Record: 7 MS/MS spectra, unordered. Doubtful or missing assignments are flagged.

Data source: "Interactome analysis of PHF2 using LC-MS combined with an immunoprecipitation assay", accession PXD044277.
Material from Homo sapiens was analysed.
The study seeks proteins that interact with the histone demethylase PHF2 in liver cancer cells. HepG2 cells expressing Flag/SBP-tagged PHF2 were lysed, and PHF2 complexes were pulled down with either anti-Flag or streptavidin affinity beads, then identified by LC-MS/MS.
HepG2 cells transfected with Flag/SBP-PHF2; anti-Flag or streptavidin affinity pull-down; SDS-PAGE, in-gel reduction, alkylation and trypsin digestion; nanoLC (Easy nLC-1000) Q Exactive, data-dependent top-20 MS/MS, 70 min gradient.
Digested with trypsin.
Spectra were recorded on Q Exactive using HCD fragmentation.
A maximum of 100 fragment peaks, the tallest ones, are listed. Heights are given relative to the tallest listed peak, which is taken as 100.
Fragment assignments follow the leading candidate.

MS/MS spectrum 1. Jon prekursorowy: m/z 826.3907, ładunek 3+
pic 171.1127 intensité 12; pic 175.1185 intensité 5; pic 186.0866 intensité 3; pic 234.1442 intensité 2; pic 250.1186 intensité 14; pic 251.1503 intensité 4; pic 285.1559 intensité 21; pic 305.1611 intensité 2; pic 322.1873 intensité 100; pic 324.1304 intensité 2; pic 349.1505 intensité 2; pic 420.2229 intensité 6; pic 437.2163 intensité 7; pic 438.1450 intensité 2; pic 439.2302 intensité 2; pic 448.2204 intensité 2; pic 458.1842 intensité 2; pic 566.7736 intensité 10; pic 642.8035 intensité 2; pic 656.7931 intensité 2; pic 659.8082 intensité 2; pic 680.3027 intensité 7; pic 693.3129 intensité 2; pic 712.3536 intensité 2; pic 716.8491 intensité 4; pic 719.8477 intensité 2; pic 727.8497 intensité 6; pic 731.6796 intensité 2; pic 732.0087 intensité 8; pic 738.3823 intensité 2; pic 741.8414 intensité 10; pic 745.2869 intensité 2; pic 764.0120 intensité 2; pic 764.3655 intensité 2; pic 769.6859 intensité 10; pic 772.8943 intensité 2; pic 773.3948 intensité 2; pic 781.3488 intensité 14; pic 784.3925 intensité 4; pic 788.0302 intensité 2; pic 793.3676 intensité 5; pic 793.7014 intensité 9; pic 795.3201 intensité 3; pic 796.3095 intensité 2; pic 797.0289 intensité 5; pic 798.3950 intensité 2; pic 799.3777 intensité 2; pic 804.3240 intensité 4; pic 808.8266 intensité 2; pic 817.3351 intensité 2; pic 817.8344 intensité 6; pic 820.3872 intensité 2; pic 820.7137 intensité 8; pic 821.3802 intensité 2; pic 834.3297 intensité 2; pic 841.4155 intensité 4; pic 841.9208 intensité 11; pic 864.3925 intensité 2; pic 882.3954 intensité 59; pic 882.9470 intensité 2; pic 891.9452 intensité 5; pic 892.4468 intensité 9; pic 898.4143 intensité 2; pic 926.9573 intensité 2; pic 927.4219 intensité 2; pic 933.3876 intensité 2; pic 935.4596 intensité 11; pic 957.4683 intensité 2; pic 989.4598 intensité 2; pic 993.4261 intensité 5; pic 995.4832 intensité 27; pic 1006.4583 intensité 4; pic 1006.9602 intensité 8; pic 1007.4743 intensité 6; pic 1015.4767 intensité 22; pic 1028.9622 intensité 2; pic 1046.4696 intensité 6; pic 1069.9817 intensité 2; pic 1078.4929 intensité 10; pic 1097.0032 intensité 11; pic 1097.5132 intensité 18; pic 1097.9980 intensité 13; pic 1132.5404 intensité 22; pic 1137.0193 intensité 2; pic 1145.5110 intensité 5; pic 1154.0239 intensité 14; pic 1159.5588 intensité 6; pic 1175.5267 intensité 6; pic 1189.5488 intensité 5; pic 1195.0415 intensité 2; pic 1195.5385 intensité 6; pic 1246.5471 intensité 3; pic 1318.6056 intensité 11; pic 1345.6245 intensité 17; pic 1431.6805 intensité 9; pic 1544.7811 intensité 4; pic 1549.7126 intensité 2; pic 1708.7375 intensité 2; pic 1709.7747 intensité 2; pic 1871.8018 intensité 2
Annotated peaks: 175.1185 is y1 +R, 322.1873 is y2 +F, 437.2163 is y3 +D, 680.3027 is y5 +NE, 781.3488 is y6 +T, 882.3954 is y7 +T, 995.4832 is y8 +I, 1132.5404 is y9 +H, 566.7736 is y9²⁺, 1318.6056 is y10 +E(+57.02), 659.8082 is y10²⁺, 1431.6805 is y11 +L, 1544.7811 is y12 +L, 772.8943 is y12²⁺, 841.4155 is y13²⁺ +H, 891.9452 is y14²⁺ +T, 935.4596 is y15²⁺ +S, 1015.4767 is y16²⁺ +C(+57.02), 1097.0032 is y17²⁺ +Y, 1154.0239 is y18²⁺ +N, 769.6859 is y18³⁺, 1189.5488 is y19²⁺ +A, 793.3676 is y19³⁺, 171.1127 is b2 +VA, 285.1559 is b3 +N, 448.2204 is b4 +Y, 933.3876 is b8, 1046.4696 is b9 +L, 1159.5588 is b10 +L, 1345.6245 is b11 +E(+57.02), 741.8414 is b12²⁺ +H, 798.3950 is b13²⁺ +I, 1078.4929 is b18²⁺, 305.1611 is y2-NH3, 864.3925 is y7-H2O, 764.3655 is y12-NH3²⁺, 882.9470 is y14-H2O²⁺, 926.9573 is y15-NH3²⁺, 1006.4583 is y16-H2O²⁺, 1006.9602 is y16-NH3²⁺, 1145.5110 is y18-NH3²⁺, 1069.9817 is b18-NH3²⁺, 420.2229 is a4, 820.3872 is prec-H2O³⁺, 820.7137 is prec-NH3³⁺, 186.0866 is int AN, 251.1503 is int HL, 324.1304 is int E(+57.02)H, 349.1505 is int ANY, 438.1450 is int NYC(+57.02), 439.2302 is int STHL, 773.3948 is y12²⁺ 13C, 793.7014 is y19³⁺ 13C, 892.4468 is y14²⁺ 13C, 1097.5132 is y17²⁺ 13C
Top hit: VANYC(+57.02)STHLLE(+57.02)HITTNEDFR [0.90]
Formula: C106H161N31O36S | Protein: Protein phosphatase 1B (PPM1B, O75688) | Residues: 67-86 | Taxon: Homo sapiens

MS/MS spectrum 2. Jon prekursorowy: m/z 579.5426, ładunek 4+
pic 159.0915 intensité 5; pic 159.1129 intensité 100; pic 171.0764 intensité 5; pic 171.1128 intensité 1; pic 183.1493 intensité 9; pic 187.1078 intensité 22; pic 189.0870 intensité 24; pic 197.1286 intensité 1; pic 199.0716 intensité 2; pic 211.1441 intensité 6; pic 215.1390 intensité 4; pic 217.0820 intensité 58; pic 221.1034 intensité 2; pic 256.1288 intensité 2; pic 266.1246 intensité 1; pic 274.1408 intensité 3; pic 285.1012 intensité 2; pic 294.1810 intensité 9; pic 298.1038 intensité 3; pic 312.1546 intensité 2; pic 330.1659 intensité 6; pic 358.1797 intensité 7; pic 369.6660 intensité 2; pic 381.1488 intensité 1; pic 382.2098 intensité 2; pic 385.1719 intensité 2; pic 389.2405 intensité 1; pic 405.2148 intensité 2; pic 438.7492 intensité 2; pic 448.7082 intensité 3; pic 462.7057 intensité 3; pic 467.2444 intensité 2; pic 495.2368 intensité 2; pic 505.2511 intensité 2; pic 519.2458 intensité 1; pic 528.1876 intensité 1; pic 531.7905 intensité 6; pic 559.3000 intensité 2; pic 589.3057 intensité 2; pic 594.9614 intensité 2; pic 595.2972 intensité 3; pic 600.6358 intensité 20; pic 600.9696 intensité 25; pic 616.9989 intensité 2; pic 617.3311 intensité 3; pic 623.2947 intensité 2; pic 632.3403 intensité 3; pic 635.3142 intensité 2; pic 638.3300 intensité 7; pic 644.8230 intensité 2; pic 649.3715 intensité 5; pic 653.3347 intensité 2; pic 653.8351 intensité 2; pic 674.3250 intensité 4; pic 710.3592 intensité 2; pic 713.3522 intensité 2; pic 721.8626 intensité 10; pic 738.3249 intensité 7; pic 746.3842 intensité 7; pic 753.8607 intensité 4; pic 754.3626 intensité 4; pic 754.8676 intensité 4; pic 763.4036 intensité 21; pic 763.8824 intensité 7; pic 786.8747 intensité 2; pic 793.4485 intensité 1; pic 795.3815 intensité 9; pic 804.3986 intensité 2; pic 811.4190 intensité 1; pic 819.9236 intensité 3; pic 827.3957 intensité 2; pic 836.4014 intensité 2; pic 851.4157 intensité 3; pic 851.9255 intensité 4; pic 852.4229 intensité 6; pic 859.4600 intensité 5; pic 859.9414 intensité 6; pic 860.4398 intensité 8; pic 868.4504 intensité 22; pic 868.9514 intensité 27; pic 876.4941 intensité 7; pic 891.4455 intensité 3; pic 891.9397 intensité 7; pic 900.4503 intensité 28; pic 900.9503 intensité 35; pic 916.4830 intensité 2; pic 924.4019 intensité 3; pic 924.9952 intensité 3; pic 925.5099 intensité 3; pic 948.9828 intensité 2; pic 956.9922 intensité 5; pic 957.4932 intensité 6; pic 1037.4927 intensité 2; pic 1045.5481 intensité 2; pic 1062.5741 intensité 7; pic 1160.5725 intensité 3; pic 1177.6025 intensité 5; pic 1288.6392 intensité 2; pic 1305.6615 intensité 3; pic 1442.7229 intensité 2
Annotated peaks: 294.1810 is y2 +FK, 795.3815 is y12²⁺, 851.9255 is y13²⁺ +I, 900.4503 is y14²⁺ +P, 600.6358 is y14³⁺, 956.9922 is y15²⁺ +L, 638.3300 is y15³⁺, 710.3592 is y17³⁺ +SE, 187.1078 is b2 +SV, 274.1408 is b3 +S, 405.2148 is y3-H2O, 786.8747 is y12-NH3²⁺, 891.4455 is y14-H2O²⁺, 891.9397 is y14-NH3²⁺, 256.1288 is b3-H2O, 385.1719 is b4-H2O, 159.1129 is a2, 312.1546 is int SEL-H2O, 330.1659 is int SEL, 159.0915 is imm W, 600.9696 is y14³⁺ 13C, 852.4229 is y13²⁺ 13C, 900.9503 is y14²⁺ 13C, 957.4932 is y15²⁺ 13C
Top hit: SVSELPIMH(+57.02)QDWLNGKEFK [0.20]; or SVSELPIMHQDWLNGK(+57.02)EFK [0.10]; or SVSELPIMHQD(+57.02)WLNGKEFK [0.05]
The peaks do not settle the modification site.

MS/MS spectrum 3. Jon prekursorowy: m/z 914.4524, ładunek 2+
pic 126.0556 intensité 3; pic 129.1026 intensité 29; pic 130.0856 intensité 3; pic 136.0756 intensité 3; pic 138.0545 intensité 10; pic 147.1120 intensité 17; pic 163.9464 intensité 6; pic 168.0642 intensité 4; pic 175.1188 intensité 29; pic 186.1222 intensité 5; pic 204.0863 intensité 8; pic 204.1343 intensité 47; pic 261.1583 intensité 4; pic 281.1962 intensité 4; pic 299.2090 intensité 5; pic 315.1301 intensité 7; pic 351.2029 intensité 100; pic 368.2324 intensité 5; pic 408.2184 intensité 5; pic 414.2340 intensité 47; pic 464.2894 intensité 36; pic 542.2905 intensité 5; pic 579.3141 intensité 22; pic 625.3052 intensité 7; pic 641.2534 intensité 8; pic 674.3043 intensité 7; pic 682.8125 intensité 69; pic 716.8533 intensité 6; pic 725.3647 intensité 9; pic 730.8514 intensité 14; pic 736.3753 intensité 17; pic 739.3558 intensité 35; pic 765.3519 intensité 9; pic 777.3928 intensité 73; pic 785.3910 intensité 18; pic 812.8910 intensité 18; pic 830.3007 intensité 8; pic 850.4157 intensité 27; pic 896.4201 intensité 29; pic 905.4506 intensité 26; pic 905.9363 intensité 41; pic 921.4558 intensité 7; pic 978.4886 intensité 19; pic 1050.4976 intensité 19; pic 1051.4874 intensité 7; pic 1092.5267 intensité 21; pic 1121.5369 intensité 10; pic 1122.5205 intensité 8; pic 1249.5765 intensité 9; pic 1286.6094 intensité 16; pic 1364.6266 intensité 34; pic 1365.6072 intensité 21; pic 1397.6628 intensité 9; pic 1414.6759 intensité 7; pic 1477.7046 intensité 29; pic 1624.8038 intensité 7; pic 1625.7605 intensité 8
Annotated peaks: 147.1120 is y1 +K, 204.1343 is y2 +G, 351.2029 is y3 +F, 464.2894 is y4 +I, 579.3141 is y5 +D, 978.4886 is y9, 1092.5267 is y10 +N, 1286.6094 is y11 +H(+57.02), 1414.6759 is y12 +Q, 765.3519 is y13²⁺ +D, 299.2090 is b3 +KAV, 414.2340 is b4 +D, 542.2905 is b5 +Q, 736.3753 is b6 +H(+57.02), 850.4157 is b7 +N, 921.4558 is b8 +A, 1050.4976 is b9 +E, 1121.5369 is b10 +A, 1249.5765 is b11 +Q, 625.3052 is b11²⁺, 1364.6266 is b12 +D, 682.8125 is b12²⁺, 1477.7046 is b13 +I, 739.3558 is b13²⁺, 812.8910 is b14²⁺ +F, 129.1026 is y1-H2O, 130.0856 is y1-NH3, 186.1222 is y2-H2O, 1397.6628 is y12-NH3, 281.1962 is b3-H2O, 674.3043 is b12-NH3²⁺, 730.8514 is b13-NH3²⁺, 905.4506 is prec-H2O²⁺, 905.9363 is prec-NH3²⁺, 261.1583 is int IF, 315.1301 is int NAE
Top hit: KAVDQH(+57.02)NAEAQDIFGK [0.90]
Formula: C78H122N24O27 | Protein: Kinesin-like protein KIF11 (KIF11, P52732) | Residues: 521-536 | Taxon: Homo sapiens

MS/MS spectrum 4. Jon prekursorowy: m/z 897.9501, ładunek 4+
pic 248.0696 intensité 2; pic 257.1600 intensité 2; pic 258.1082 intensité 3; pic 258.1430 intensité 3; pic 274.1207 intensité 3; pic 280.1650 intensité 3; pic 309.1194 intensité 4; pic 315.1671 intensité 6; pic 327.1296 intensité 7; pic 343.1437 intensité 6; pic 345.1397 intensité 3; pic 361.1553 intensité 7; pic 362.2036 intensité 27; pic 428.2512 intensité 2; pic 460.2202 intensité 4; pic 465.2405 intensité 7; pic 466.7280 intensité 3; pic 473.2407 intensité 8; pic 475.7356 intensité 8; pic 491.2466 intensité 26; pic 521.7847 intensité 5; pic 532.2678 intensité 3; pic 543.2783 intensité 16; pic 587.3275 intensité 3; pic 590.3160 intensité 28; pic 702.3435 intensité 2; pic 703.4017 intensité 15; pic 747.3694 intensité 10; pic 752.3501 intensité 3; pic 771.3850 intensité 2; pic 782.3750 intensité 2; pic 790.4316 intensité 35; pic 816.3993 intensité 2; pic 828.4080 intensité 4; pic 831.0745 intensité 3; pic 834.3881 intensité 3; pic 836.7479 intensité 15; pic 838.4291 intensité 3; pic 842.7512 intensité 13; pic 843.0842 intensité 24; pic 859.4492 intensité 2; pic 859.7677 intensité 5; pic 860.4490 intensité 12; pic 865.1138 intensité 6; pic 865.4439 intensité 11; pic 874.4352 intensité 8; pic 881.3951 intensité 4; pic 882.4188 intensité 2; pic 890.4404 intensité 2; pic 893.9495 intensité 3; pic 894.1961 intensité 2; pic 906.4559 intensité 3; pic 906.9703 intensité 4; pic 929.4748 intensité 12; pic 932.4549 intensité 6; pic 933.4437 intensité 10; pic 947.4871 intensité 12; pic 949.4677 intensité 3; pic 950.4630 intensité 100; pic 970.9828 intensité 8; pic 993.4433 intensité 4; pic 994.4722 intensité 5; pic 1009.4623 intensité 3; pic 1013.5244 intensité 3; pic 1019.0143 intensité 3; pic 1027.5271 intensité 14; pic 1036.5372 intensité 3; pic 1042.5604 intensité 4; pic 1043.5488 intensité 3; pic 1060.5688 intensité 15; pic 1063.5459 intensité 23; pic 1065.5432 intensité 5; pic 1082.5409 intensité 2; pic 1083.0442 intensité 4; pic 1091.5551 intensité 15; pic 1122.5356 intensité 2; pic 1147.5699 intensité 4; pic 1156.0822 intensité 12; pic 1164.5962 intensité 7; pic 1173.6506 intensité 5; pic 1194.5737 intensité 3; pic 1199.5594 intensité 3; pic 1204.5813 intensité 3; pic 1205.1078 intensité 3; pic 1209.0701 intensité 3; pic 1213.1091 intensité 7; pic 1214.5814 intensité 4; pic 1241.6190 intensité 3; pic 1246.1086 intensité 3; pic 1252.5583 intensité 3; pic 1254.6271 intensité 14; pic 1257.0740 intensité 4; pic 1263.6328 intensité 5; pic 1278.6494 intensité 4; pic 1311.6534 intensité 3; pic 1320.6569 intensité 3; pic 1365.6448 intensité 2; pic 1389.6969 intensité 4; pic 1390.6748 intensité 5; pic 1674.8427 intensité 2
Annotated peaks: 362.2036 is y3 +SQK, 491.2466 is y4 +E, 590.3160 is y5 +V, 703.4017 is y6 +L, 790.4316 is y7 +S, 950.4630 is y8 +C(+57.02), 475.7356 is y8²⁺, 1063.5459 is y9 +I, 1164.5962 is y10 +T, 1278.6494 is y11 +N, 315.1671 is b2 +KE(+57.02), 428.2512 is b3 +L, 543.2783 is b4 +D, 747.3694 is b6 +GF, 860.4490 is b7 +L, 947.4871 is b8 +S, 1060.5688 is b9 +I, 1173.6506 is b10 +L, 587.3275 is b10²⁺, 1674.8427 is b14, 906.4559 is b15²⁺ +H, 970.9828 is b16²⁺ +E, 1027.5271 is b17²⁺ +L, 1091.5551 is b18²⁺ +Q, 1156.0822 is b19²⁺ +E, 1213.1091 is b20²⁺ +N, 1263.6328 is b21²⁺ +T, 842.7512 is b21³⁺, 257.1600 is y2-H2O, 258.1430 is y2-NH3, 473.2407 is y4-H2O, 932.4549 is y8-H2O, 933.4437 is y8-NH3, 466.7280 is y8-H2O²⁺, 1147.5699 is y10-NH3, 816.3993 is y14-NH3²⁺, 1199.5594 is y20-H2O²⁺, 929.4748 is b8-H2O, 465.2405 is b8-H2O²⁺, 1042.5604 is b9-H2O, 1043.5488 is b9-NH3, 521.7847 is b9-H2O²⁺, 1019.0143 is b17-NH3²⁺, 1082.5409 is b18-H2O²⁺, 1083.0442 is b18-NH3²⁺, 1204.5813 is b20-NH3²⁺, 1254.6271 is b21-H2O²⁺, 1311.6534 is b22-NH3²⁺, 248.0696 is int C(+57.02)S, 258.1082 is int QE, 274.1207 is int LC(+57.02), 327.1296 is int ENT-H2O, 343.1437 is int IC(+57.02)S-H2O, 345.1397 is int ENT, 361.1553 is int IC(+57.02)S, 460.2202 is int C(+57.02)SLV, 843.0842 is b21³⁺ 13C
Top hit: KE(+57.02)LDGFLSILC(+57.02)NNLHELQENTIC(+57.02)SLVESQK [0.35]; or K(+57.02)ELDGFLSILC(+57.02)NNLHELQENTIC(+57.02)SLVESQK [0.25]; or (+57.02)-KELDGFLSILC(+57.02)NNLHELQENTIC(+57.02)SLVESQK [0.15]
The peaks do not settle the modification site.

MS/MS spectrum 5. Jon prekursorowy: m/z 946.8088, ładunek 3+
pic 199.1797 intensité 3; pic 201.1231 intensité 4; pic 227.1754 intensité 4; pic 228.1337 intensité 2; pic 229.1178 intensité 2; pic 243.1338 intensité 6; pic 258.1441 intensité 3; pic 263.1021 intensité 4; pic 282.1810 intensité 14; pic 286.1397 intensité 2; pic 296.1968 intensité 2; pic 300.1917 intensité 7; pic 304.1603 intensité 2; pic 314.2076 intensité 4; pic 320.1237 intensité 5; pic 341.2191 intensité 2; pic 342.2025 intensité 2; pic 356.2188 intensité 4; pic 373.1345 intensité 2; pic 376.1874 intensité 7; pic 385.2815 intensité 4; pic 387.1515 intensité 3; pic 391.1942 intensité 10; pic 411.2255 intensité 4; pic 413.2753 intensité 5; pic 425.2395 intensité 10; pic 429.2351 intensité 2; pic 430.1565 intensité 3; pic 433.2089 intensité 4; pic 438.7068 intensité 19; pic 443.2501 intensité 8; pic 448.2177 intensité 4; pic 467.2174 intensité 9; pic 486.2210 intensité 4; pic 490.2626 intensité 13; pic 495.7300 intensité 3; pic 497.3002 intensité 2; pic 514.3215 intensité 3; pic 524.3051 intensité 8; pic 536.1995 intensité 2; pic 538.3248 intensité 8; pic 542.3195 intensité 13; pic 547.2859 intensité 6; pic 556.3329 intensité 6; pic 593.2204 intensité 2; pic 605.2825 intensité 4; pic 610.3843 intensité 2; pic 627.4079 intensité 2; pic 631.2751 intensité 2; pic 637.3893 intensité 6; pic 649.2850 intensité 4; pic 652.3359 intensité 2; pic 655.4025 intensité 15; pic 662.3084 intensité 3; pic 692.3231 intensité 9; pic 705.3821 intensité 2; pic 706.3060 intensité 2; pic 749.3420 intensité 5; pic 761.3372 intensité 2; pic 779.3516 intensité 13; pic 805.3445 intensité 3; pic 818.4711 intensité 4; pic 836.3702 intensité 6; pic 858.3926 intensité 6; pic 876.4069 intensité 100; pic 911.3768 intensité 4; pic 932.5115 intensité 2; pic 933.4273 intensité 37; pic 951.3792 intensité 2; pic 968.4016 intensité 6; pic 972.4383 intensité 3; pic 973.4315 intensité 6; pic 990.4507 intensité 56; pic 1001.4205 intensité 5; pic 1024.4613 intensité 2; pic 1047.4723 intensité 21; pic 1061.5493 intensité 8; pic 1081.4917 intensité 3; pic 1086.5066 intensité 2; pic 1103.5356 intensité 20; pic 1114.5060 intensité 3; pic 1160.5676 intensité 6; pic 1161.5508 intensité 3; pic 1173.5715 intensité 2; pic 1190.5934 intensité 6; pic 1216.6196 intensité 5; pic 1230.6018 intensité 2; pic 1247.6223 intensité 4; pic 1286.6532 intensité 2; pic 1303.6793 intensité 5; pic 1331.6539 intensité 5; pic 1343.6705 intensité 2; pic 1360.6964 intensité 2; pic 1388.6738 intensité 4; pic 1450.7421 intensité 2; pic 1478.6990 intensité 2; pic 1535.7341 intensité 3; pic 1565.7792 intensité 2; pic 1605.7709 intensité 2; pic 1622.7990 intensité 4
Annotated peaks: none
Top hit: unidentified

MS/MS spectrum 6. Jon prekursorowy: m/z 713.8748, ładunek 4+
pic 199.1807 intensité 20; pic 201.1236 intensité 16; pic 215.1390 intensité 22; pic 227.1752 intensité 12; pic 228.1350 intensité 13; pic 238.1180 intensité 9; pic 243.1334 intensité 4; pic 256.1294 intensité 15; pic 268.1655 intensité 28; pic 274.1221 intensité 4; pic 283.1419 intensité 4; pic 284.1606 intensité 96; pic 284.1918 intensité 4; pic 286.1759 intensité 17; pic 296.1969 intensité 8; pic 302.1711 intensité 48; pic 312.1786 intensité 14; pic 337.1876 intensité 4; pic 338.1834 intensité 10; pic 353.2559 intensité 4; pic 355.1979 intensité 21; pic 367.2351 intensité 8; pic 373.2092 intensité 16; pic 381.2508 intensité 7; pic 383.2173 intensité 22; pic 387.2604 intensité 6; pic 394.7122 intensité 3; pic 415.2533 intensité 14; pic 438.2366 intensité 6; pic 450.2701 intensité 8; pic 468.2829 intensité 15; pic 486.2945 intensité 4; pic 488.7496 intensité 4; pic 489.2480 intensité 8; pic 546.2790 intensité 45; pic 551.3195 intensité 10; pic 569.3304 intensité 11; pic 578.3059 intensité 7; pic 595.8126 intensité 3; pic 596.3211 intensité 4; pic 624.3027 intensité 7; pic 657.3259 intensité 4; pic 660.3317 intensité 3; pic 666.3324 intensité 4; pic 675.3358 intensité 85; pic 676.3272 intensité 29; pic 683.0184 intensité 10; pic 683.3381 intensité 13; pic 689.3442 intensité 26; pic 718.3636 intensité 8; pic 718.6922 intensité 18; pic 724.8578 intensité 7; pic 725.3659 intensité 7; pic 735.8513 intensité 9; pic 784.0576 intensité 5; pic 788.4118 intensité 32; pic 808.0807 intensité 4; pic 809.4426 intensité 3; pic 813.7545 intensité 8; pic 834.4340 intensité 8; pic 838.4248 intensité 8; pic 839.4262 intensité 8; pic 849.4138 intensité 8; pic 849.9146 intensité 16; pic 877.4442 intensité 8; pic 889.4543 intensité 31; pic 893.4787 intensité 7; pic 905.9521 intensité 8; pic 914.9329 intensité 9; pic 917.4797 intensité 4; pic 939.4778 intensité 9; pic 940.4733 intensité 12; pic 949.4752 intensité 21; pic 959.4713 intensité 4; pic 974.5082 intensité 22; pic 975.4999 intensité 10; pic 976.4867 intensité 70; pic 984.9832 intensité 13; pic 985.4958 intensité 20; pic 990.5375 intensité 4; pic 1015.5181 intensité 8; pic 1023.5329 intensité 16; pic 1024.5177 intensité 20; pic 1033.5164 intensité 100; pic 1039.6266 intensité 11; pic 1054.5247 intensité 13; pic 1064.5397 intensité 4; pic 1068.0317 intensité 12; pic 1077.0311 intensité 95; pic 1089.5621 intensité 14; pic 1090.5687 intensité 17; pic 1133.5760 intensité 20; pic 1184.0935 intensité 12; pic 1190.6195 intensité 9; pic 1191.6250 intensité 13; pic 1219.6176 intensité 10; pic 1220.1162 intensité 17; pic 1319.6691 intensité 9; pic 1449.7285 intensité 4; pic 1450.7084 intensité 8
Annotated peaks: 312.1786 is y2 +HR, 383.2173 is y3 +A, 546.2790 is y4 +Y, 788.4118 is y6 +LE, 394.7122 is y6²⁺, 889.4543 is y7 +T, 976.4867 is y8 +S, 488.7496 is y8²⁺, 1089.5621 is y9 +L, 1190.6195 is y10 +T, 595.8126 is y10²⁺, 1319.6691 is y11 +E, 660.3317 is y11²⁺, 735.8513 is y12²⁺ +E(+21.98), 849.4138 is y14²⁺ +NL, 905.9521 is y15²⁺ +L, 949.4752 is y16²⁺ +S, 984.9832 is y17²⁺ +A, 1033.5164 is y18²⁺ +P, 689.3442 is y18³⁺, 1077.0311 is y19²⁺ +S, 718.3636 is y19³⁺, 1133.5760 is y20²⁺ +I, 1184.0935 is y21²⁺ +T, 1219.6176 is y22²⁺ +A, 302.1711 is b3 +TSI, 415.2533 is b4 +I, 486.2945 is b5 +A, 959.4713 is y8-NH3, 940.4733 is y16-H2O²⁺, 1024.5177 is y18-H2O²⁺, 1068.0317 is y19-H2O²⁺, 284.1606 is b3-H2O, 468.2829 is b5-H2O, 569.3304 is b6-H2O, 387.2604 is a4, 199.1807 is int II-CO, 201.1236 is int SI, 215.1390 is int TI, 227.1752 is int II, 228.1350 is int LN, 238.1180 is int SPA-H2O, 243.1334 is int LE, 256.1294 is int SPA, 268.1655 is int IAT-H2O, 286.1759 is int IAT, 373.2092 is int ATIS, 718.6922 is y19³⁺ 13C, 849.9146 is y14²⁺ 13C, 1090.5687 is y9 13C, 1191.6250 is y10 13C, 1220.1162 is y22²⁺ 13C
Top hit: TSIIATISPASLNLEETLSTLEYAHR with a sodium ion in place of a proton (+21.982 Da) (unlocalised) [0.90]
Protein: Kinesin-like protein KIF11 (KIF11, P52732) | Residues: 330-355 | Taxon: Homo sapiens

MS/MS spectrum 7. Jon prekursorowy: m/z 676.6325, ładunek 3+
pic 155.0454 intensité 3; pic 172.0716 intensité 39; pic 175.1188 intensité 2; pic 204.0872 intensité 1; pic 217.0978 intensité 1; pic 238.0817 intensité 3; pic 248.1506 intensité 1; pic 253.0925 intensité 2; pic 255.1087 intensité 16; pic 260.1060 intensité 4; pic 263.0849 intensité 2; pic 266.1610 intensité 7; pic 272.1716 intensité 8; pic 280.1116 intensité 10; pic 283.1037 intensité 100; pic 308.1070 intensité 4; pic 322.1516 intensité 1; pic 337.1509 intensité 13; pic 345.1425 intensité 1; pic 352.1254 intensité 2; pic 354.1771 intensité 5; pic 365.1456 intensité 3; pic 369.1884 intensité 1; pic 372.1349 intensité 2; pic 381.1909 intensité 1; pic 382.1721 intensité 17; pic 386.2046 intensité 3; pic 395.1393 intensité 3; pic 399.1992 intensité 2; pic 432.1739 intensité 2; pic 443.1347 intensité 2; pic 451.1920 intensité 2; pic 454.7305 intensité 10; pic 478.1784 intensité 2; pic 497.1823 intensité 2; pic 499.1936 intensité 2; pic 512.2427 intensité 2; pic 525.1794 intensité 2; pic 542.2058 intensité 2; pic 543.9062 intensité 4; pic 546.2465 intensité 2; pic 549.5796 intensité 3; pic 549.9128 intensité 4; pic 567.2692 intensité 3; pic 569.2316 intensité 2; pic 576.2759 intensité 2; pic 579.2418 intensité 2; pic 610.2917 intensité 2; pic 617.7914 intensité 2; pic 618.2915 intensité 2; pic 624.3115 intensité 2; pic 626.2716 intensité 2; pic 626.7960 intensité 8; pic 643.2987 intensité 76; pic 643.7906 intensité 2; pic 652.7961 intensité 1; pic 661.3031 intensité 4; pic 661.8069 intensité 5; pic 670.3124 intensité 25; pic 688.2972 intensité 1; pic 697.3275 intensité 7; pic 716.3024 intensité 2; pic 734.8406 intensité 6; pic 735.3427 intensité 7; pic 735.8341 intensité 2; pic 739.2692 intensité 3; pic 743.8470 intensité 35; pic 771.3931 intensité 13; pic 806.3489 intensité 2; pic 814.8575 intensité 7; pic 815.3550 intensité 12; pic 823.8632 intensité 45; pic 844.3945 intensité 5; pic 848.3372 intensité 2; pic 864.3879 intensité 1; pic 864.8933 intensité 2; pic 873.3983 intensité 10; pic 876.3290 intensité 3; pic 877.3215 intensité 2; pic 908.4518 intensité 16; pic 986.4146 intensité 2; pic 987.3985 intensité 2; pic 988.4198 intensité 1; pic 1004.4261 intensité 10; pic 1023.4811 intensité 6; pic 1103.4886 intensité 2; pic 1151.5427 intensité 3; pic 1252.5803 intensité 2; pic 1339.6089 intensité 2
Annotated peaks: 175.1188 is y1 +R, 272.1716 is y2 +P, 546.2465 is y4 +C(+57.02)N, 643.2987 is y5 +P, 322.1516 is y5²⁺, 771.3931 is y6 +K, 386.2046 is y6²⁺, 908.4518 is y7 +H, 454.7305 is y7²⁺, 1023.4811 is y8 +D, 512.2427 is y8²⁺, 1151.5427 is y9 +Q, 576.2759 is y9²⁺, 1252.5803 is y10 +T, 626.7960 is y10²⁺, 1339.6089 is y11 +S, 670.3124 is y11²⁺, 743.8470 is y12²⁺ +F, 823.8632 is y13²⁺ +C(+57.02), 873.3983 is y14²⁺ +V, 172.0716 is b2 +NG, 283.1037 is b3 +Q(-17.03), 382.1721 is b4 +V, 542.2058 is b5 +C(+57.02), 369.1884 is y3-NH3, 626.2716 is y5-NH3, 567.2692 is y9-H2O²⁺, 617.7914 is y10-H2O²⁺, 661.3031 is y11-H2O²⁺, 734.8406 is y12-H2O²⁺, 814.8575 is y13-H2O²⁺, 815.3550 is y13-NH3²⁺, 864.3879 is y14-H2O²⁺, 155.0454 is b2-NH3, 365.1456 is b4-NH3, 525.1794 is b5-NH3, 987.3985 is b9-H2O, 255.1087 is a3, 354.1771 is a4, 253.0925 is int DH, 260.1060 is int VC(+57.02), 266.1610 is int HK, 280.1116 is int C(+57.02)F-CO, 308.1070 is int C(+57.02)F, 345.1425 is int TQD, 372.1349 is int PC(+57.02)N, 381.1909 is int DHK, 395.1393 is int C(+57.02)FS, 432.1739 is int STQD, 618.2915 is y10-H2O²⁺ 13C, 661.8069 is y11-H2O²⁺ 13C, 735.3427 is y12-H2O²⁺ 13C, 864.8933 is y14-H2O²⁺ 13C
Top hit: NGQ(-17.03)VC(+57.02)FSTQDHKPC(+57.02)NPR [0.40]; or N(-17.03)GQVC(+57.02)FSTQDHKPC(+57.02)NPR [0.35]
The peaks do not settle the modification site.